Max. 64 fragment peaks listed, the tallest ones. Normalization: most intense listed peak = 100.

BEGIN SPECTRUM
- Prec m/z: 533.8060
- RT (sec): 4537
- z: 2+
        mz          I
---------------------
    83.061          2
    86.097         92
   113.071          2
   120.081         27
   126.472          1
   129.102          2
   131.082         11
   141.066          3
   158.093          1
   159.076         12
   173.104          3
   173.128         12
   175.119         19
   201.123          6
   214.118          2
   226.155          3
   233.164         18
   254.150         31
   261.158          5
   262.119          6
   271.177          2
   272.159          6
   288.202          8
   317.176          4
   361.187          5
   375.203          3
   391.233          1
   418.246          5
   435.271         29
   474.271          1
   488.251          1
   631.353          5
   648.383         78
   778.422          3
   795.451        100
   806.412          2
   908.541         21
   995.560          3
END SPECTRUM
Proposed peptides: {"ASLFNVFLR": "99%"}
Modifications: none
Molecular formula: C51H79N13O12
Monoisotopic mass: 1065.5971 Da
Precursor mass error: +0.3 ppm
Protein match: ECM29 protein (SMACR_01454, A0A8S8ZUE5)
Order taken from the database: N5-V6
Fragment annotation: 795.451 (y6) | 86.097 (imm L/I) | 648.383 (y5) | 254.150 (b3-H2O) | 435.271 (y3) | 120.081 (imm F) | 908.541 (y7) | 175.119 (y1) | 233.164 (internal LF-CO) | 173.128 (internal SL-CO) | 159.076 (b2) | 131.082 (a2) | 288.202 (y2) | 262.119 (internal FN) | 201.123 (internal SL) | 272.159 (b3) | 361.187 (internal FNV) | 261.158 (internal LF) | 418.246 (y3-NH3) | 631.353 (y5-NH3) | 141.066 (b2-H2O) | 995.560 (y8) | 778.422 (y6-NH3) | 375.203 (internal LFN) | 271.177 (y2-NH3) | 214.118 (internal NV) | 474.271 (internal LFNV) | 158.093 (y1-NH3)

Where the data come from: Sample from Sordaria macrospora. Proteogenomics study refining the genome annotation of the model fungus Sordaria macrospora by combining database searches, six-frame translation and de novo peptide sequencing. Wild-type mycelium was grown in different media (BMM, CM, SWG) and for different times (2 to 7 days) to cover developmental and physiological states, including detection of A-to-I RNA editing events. Conditions of this sample: strain: R19027 (wild type); genotype: wild type; genome: PRJNA391581; material: mycelium; time: 7 days; medium: BMM liquid medium; method: trypsin digestion, pH 8. Proteins were subjected to digestion with trypsin.